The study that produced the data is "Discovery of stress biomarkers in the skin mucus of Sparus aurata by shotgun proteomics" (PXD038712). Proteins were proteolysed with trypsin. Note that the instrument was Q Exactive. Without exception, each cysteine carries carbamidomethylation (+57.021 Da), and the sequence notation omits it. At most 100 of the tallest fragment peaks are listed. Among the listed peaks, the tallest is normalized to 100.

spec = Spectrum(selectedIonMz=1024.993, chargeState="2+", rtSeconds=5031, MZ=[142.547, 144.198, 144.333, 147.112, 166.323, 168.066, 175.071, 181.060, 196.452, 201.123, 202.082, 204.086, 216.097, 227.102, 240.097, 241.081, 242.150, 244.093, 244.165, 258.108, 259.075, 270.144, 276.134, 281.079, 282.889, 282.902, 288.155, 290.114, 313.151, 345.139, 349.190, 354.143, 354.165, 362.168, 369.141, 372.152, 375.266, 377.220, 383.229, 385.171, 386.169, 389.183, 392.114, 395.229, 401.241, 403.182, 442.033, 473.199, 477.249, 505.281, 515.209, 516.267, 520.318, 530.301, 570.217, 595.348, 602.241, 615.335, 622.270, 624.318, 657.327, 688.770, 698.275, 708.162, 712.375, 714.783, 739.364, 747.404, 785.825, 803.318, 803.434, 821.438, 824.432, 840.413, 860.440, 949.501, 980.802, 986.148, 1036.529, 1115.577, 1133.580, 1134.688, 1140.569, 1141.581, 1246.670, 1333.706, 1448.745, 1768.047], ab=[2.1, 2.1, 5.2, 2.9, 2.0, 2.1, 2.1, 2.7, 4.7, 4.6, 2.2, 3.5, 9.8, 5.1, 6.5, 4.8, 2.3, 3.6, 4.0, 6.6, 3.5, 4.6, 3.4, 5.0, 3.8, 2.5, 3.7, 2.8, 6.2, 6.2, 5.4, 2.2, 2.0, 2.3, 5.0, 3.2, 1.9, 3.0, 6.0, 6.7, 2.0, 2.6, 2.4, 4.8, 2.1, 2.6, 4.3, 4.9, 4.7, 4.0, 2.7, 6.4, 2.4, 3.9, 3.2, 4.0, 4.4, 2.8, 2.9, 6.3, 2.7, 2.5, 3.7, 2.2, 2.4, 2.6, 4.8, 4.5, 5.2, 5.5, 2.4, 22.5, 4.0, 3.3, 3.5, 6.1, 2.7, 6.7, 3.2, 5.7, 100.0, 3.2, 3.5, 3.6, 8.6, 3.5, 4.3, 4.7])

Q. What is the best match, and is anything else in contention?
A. SQEQENSIPSGAPESLTFK
Match probability: 99%
Next best: none

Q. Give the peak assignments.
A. y11 at 1133.580, y7 at 821.438, b2 at 216.097, y12 at 1246.670, APES internal at 385.171, QE internal at 258.108, QE-H2O internal at 240.097, PSGA internal at 313.151, b3 at 345.139, y9 at 949.501, y11-H2O at 1115.577, b7 at 803.318, PE internal at 227.102, b4 at 473.199, y3 at 395.229, SI internal at 201.123, b5 at 602.241, y5 at 595.348, b6-H2O at 698.275, EN internal at 244.093, y13 at 1333.706, y10 at 1036.529, QEN internal at 372.152, y3-H2O at 377.220, y1 at 147.112, QEQE internal at 515.209, y7-H2O at 803.434, QEN-H2O internal at 354.143, NS internal at 202.082, QEQ internal at 386.169

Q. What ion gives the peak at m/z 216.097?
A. Peak at m/z 216.097, assigned b2: the first 2 residues (SQ), charge 1+.

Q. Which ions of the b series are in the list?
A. b2, b3, b4, b5 and b7.

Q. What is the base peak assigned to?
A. The ion observed at m/z 1133.580 is y11. It represents the last 11 residues (PSGAPESLTFK), charge 1+.